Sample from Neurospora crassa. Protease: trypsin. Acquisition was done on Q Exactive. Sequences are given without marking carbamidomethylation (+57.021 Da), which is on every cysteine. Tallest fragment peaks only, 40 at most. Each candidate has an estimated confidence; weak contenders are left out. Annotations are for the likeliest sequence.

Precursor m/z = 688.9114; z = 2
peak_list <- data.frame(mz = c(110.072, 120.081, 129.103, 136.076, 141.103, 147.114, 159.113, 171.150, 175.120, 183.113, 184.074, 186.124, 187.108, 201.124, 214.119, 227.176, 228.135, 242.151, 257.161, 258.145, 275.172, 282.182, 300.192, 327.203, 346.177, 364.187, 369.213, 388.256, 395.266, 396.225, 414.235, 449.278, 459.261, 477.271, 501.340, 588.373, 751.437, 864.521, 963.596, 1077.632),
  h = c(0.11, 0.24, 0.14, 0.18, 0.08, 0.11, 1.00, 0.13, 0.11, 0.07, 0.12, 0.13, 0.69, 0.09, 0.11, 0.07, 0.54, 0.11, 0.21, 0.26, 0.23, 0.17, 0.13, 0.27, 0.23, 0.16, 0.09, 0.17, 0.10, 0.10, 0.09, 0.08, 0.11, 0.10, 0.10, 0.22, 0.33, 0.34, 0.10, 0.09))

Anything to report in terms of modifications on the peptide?
The answer is no.

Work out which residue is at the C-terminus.
Lysine, K.

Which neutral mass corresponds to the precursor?
With 1.00728 as the proton mass, (m/z − 1.00728) × 2 = 1375.808 Da.

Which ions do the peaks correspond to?
y1+ +K 147.114
y2+ +Q 275.172
y3+ +I 388.256
y4+ +L 501.340
y5+ +S 588.373
y6+ +Y 751.437
y7+ +L 864.521
y8+ +V 963.596
y9+ +N 1077.632
b2+ +SV 187.108
b3+ +L 300.192
b4+ +N 414.235
y1-H2O+ 129.103
y2-H2O+ 257.161
y2-NH3+ 258.145
b3-H2O+ 282.182
b4-H2O+ 396.225
a2+ 159.113
SL-H2O internal 183.113
NV-CO internal 186.124
SL internal 201.124
NV internal 214.119
LI internal 227.176
LN internal 228.135
IQ internal 242.151
VLN internal 327.203
LYS-H2O internal 346.177
LYS internal 364.187
LYSL internal 477.271
Imm-Y 136.076

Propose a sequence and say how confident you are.
SVLNVLYSLIQK
Match confidence: 0.99

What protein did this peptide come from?
Eukaryotic translation initiation factor 3 subunit L (NCU06279, Q7SB62), residues 150 to 161.